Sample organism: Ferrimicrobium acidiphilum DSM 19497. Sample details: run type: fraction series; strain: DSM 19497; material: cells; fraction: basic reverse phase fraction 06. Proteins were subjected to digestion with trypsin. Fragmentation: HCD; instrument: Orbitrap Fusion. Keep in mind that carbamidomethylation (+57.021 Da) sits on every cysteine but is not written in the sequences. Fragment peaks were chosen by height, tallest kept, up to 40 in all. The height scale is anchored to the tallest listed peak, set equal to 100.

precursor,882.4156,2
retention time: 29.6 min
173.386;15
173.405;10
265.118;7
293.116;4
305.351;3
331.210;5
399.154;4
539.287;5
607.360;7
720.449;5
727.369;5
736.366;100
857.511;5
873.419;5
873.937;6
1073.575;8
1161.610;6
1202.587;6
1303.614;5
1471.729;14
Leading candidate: YEPADDSEHLYLGVR, probability 0.99
Elemental formula: C78H114N20O27
Share of listed intensity explained: 78%
Bond coverage: 7 of 14
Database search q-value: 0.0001
Protein match: Phenylalanine--tRNA ligase beta subunit (pheT, A0A0D8FSR6)
Protein's organism: Ferrimicrobium acidiphilum
Observed mass: 1762.817 Da
Peak assignments:
ion	m/z
y(13)^2+	736.366
y(13)	1471.729
y(9)	1073.575
a(2)	265.118
y(5)	607.360
y(11)	1303.614
y(3)	331.210
y(7)	857.511
prec-H2O^2+	873.419
y(6)	720.449
y(13)-H2O^2+	727.369
b(2)	293.116
PADD internal	399.154